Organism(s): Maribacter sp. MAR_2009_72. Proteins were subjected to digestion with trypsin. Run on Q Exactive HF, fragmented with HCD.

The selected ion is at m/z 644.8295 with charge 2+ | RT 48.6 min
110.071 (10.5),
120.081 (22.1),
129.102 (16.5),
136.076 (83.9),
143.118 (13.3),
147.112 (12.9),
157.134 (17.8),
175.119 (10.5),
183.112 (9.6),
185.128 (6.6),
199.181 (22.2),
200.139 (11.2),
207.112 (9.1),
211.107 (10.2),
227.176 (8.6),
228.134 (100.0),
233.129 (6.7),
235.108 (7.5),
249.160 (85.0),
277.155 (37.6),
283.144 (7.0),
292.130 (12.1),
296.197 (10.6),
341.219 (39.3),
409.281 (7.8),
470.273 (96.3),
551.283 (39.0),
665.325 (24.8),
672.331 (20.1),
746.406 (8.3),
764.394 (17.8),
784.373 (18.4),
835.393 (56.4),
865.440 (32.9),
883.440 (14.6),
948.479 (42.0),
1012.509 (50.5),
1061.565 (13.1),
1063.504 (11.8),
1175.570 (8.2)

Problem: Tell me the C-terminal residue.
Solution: K = lysine.

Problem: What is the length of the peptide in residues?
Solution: Residue count: 11.

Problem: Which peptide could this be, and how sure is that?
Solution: IYFTVNPSGYK
How sure: near certain
Also possible: none found

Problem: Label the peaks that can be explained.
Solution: 147.112 is y1; 551.283 is y5; 665.325 is y6; 764.394 is y7; 865.440 is y8; 1012.509 is y9; 1175.570 is y10; 277.155 is b2; 129.102 is y1-H2O; 249.160 is a2; 120.081 is F immonium; 136.076 is Y immonium
Probably co-isolated: LNILYSDPTPR/2 at m/z 644.85, with 175.119 is y1; 228.134 is b2; 341.219 is b3; 470.273 is y4; 672.331 is y6; 835.393 is y7; 948.479 is y8; 1061.565 is y9